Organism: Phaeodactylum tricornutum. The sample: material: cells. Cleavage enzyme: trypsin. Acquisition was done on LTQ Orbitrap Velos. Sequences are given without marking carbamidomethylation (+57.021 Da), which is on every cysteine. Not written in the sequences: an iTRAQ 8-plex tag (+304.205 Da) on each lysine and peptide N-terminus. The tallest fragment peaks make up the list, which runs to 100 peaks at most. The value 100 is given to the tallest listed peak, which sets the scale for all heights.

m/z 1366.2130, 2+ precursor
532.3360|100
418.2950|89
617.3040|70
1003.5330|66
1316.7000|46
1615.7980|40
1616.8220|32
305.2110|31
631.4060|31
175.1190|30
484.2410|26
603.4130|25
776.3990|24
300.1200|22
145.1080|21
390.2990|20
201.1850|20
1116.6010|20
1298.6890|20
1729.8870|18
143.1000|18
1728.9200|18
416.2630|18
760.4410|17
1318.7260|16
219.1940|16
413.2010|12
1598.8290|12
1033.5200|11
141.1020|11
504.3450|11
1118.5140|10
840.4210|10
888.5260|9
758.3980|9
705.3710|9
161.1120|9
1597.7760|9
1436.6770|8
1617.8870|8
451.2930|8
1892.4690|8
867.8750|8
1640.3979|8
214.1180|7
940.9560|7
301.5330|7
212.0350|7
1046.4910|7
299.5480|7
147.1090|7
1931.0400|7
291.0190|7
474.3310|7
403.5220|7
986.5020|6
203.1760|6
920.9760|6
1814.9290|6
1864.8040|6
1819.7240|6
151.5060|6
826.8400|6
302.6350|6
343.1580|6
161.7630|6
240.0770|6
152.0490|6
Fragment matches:
ion	m/z
y_1	175.1190
internal NV	214.1180
internal PSD	300.1200
tag ion	305.2110
internal NVE	343.1580
a_1	390.2990
internal DLPS	413.2010
y_4	416.2630
b_1	418.2950
internal PSDLA	484.2410
a_2	504.3450
b_2	532.3360
a_3	603.4130
y_5-NH3	617.3040
b_3	631.4060
y_6	705.3710
b_4	760.4410
y_7	776.3990
b_5	888.5260
y_18 2+	986.5020
b_6	1003.5330
y_9	1033.5200
b_7	1116.6010
y_12-H2O	1298.6890
y_12	1316.7000
y_15-H2O	1597.7760
y_15	1615.7980
y_16	1728.9200
Peptide: INVEQDLPSDLAVQEAAW(+31.99)GLAR (confidence 90%)
Formula: C112[13C]7H191N32[15N]O40
Theoretical neutral mass: 2730.4131 Da
Mass error: -0.6 ppm
Matched intensity: 67%
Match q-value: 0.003
Source protein: Fructose-bisphosphate aldolase (PTTT1_LOCUS32961, A0A8J9TRB0)